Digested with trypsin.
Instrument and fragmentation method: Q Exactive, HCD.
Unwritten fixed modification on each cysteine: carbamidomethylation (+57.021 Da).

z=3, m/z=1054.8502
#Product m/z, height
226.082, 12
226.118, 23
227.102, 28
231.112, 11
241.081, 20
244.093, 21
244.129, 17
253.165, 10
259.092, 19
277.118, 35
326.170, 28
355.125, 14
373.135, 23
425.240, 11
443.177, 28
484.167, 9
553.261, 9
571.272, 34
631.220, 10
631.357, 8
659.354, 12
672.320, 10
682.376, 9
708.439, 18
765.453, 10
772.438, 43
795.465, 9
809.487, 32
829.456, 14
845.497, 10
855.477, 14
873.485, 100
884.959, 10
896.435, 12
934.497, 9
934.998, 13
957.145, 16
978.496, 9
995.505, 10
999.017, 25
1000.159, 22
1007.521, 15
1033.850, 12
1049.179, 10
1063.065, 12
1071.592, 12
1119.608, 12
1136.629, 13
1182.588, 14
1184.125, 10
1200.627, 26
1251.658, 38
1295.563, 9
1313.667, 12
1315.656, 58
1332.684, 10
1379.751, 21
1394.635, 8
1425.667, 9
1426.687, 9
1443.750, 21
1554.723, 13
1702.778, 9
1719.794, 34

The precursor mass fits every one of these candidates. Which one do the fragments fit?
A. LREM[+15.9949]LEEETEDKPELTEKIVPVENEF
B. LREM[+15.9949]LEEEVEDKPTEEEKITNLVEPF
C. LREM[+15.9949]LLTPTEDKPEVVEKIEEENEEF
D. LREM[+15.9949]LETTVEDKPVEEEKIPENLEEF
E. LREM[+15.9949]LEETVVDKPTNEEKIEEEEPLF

LREM[+15.9949]LLTPTEDKPEVVEKIEEENEEF (C). Totals of matched b and y ions: 1 for A, 1 for B, 16 for C, 2 for D and 1 for E.

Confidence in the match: 99%
Fragment ions: 873.485 [b7], 1315.656 [b11], 772.438 [b6], 1251.658 [b11-CH4SO], 277.118 [y2-H2O], 571.272 [internal PTEDK], 1719.794 [y14], 809.487 [b7-CH4SO], 326.170 [internal PEV], 443.177 [internal PTED], 227.102 [internal PE], 1200.627 [b10], 999.017 [b17++], 373.135 [internal EEN], 244.093 [internal EN], 1443.750 [b12], 1379.751 [b12-CH4SO], 241.081 [internal EE-H2O], 259.092 [internal EE], 708.439 [b6-CH4SO], 244.129 [internal DK], 855.477 [b7-H2O], 355.125 [internal EEN-H2O], 934.998 [b16++ isotope], 1136.629 [b10-CH4SO], 1119.608 [b19++], 226.082 [internal EN-H2O], 659.354 [b5], 1063.065 [b18++], 1071.592 [b9], 425.240 [internal PEVV], 1049.179 [precursor-NH3+++], 253.165 [b2-NH3], 884.959 [b15++], 1184.125 [b20++], 934.497 [b16++], 1702.778 [y14-NH3], 682.376 [internal PEVVEK], 1295.563 [y10], 631.357 [a5], 1394.635 [y11]